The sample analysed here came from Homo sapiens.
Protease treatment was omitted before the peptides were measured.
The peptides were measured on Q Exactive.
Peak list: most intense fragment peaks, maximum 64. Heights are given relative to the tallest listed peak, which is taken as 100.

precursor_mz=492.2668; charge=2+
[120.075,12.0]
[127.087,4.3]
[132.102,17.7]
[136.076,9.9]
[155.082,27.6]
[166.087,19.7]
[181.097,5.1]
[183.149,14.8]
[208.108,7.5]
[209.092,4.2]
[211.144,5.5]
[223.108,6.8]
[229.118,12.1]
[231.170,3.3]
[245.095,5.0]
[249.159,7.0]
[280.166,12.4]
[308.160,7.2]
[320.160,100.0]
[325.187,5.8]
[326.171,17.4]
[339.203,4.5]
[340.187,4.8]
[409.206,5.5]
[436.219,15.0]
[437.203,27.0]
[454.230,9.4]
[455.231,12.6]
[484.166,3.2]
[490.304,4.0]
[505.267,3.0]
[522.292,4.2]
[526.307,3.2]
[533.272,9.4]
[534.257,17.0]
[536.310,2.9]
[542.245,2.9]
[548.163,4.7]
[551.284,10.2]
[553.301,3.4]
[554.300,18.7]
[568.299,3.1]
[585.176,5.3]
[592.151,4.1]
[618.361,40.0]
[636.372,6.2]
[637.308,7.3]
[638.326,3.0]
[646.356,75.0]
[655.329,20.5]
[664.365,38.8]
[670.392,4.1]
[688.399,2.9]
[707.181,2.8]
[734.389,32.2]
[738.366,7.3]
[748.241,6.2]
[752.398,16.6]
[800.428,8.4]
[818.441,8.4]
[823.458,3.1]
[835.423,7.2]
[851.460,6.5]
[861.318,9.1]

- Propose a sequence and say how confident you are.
  QPVEPLPGF, confident

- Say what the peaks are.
  internal-PG-CO at 127.087 | internal-PG at 155.082 | y1 at 166.087 | internal-PL-CO at 183.149 | b2-H2O at 208.108 | b2-NH3 at 209.092 | internal-PL at 211.144 | y2 at 223.108 | internal-VE at 229.118 | b3-NH3 at 308.160 | y3 at 320.160 | b3 at 325.187 | internal-PVE at 326.171 | internal-EPL at 340.187 | b4-H2O at 436.219 | b4-NH3 at 437.203 | b4 at 454.230 | b5-H2O at 533.272 | b5-NH3 at 534.257 | internal-PVEPL at 536.310 | b5 at 551.284 | a6 at 636.372 | b6-H2O at 646.356 | b6 at 664.365 | b8-H2O at 800.428 | b8 at 818.441